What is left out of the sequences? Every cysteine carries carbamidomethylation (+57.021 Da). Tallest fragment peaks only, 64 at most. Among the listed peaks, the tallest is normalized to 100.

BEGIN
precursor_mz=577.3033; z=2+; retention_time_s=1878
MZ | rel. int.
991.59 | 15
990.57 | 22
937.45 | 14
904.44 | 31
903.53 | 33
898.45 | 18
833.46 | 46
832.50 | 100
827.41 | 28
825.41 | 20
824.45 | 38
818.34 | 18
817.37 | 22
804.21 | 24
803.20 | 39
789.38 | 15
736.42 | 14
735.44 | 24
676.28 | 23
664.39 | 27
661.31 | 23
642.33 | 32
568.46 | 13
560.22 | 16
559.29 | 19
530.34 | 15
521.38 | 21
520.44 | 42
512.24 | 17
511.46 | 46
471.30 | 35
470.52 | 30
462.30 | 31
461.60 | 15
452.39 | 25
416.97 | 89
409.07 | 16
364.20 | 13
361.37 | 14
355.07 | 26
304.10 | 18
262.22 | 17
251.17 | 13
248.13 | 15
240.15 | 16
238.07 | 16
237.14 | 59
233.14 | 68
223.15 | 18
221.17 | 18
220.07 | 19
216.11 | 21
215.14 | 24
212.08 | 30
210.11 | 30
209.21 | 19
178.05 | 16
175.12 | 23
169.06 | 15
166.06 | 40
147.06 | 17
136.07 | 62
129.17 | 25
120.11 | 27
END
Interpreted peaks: 175.12 = y_1+, 664.39 = y_5+, 735.44 = y_6+, 832.50 = y_7+, 416.97 = y_7++, 903.53 = y_8+, 452.39 = y_8++, 990.57 = y_9+, 251.17 = b_2+, 233.14 = b_2-H2O+, 304.10 = b_3-H2O+, 223.15 = a_2+, 568.46 = prec-H2O++, 736.42 = y_6+ 13C, 833.46 = y_7+ 13C, 991.59 = y_9+ 13C
Best candidate: YSAPANLYVR [fairly high, 90%] or KSNTKAYGER [very low, 5%]
Formula: C53H80N14O15
Mass error: -0.6 ppm
Neutral mass: 1152.592 Da

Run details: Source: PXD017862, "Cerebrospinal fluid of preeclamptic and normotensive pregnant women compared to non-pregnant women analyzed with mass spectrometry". This sample is of Homo sapiens origin. Sample conditions: material: cerebrospinal fluid; clinical group: preeclampsia. The protease used was trypsin. MS used: Orbitrap Fusion Lumos. Low-resolution MS/MS; allow 0.5 m/z on fragment masses.